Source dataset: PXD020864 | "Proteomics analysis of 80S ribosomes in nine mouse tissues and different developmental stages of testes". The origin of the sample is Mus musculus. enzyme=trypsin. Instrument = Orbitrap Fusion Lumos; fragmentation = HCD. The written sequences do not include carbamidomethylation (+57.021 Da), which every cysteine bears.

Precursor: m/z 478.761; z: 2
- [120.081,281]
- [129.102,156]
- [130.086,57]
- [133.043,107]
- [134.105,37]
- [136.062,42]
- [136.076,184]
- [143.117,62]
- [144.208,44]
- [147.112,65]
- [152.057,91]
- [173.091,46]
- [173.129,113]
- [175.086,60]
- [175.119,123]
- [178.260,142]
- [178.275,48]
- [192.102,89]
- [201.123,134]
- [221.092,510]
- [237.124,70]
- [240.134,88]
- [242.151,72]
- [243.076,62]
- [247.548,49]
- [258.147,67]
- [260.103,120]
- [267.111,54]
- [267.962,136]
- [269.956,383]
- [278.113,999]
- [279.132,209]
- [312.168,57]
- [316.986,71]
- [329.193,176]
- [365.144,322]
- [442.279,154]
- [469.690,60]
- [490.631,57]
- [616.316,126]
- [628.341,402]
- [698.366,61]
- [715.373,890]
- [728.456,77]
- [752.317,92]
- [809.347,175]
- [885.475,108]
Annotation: 715.373 y7, 329.193 y3, 442.279 y4, 175.119 y1, 885.475 y9, 240.134 internal GLS-H2O, 242.151 b3, 258.147 internal GLS, 312.168 y3-NH3
Best candidate: AGLSGEIGPR, near certain, 99%
Mods: none | Matched intensity: 23% | Backbone bonds with an ion: 5 of 9 | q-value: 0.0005 | From protein: Actin-related protein T2 (Actrt2, Q9D9L5) | Protein positions: 23-32